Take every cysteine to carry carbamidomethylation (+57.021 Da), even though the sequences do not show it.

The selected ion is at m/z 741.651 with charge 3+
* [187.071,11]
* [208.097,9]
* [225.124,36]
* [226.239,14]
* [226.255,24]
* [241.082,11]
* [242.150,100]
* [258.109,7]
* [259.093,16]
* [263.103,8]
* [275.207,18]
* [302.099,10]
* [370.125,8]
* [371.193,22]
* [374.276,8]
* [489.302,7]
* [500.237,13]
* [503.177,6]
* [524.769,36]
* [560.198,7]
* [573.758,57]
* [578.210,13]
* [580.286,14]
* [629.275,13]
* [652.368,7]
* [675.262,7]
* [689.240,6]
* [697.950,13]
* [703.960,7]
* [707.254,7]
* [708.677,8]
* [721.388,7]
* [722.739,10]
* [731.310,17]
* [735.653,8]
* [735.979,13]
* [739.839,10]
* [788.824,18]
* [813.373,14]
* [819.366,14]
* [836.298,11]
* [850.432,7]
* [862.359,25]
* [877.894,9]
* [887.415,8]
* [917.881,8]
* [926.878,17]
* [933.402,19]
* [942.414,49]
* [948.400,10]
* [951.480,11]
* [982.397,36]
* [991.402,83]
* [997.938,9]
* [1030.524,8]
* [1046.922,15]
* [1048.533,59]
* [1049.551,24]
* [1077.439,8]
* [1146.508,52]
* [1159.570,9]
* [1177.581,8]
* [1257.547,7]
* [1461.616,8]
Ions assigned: 275.207 -> y2; 374.276 -> y3; 489.302 -> y4; 652.368 -> y5; 1146.508 -> y9; 573.758 -> y9²⁺; 1461.616 -> y12; 731.310 -> y12²⁺; 788.824 -> y13²⁺; 862.359 -> y14²⁺; 926.878 -> y15²⁺; 991.402 -> y16²⁺; 703.960 -> y17³⁺; 242.150 -> b2; 371.193 -> b3; 500.237 -> b4; 948.400 -> b8; 1077.439 -> b9; 721.388 -> y6-H3PO4; 850.432 -> y7-H3PO4; 951.480 -> y8-H3PO4; 1048.533 -> y9-H3PO4; 524.769 -> y9-H3PO4²⁺; 1177.581 -> y10-H3PO4; 629.275 -> y10-H2O²⁺; 739.839 -> y13-H3PO4²⁺; 813.373 -> y14-H3PO4²⁺; 877.894 -> y15-H3PO4²⁺; 917.881 -> y15-H2O²⁺; 942.414 -> y16-H3PO4²⁺; 982.397 -> y16-H2O²⁺; 1046.922 -> y17-NH3²⁺; 225.124 -> b2-NH3; 735.653 -> precursor-H2O³⁺; 735.979 -> precursor-NH3³⁺; 187.071 -> int(GE); 241.082 -> int(EE-H2O); 258.109 -> int(QE); 259.093 -> int(EE); 263.103 -> int(FD); 302.099 -> int(DGE)
Peptide: LQEEFDGEEPTES(ph)YDVKK [0.99]
Elemental formula: C93H140N21O40P | Calculated mass: 2221.9304 Da | Explained intensity: 78% | Bond coverage: 12 of 17 | Precursor neutral mass: 2221.931 Da | Order not shown by the fragments: G7-E8, P10-S13

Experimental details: Taxon: Arabidopsis thaliana. Recorded for this sample: strain: Col-0; genotype: wild type; material: shoot; treatment: abscisic acid (ABA); dose: 50 µM; time: 90 min; extract: phosphopeptide enrichment (HAMMOC). Proteins were subjected to digestion with trypsin. The spectra come from Q Exactive, and fragmentation was by HCD.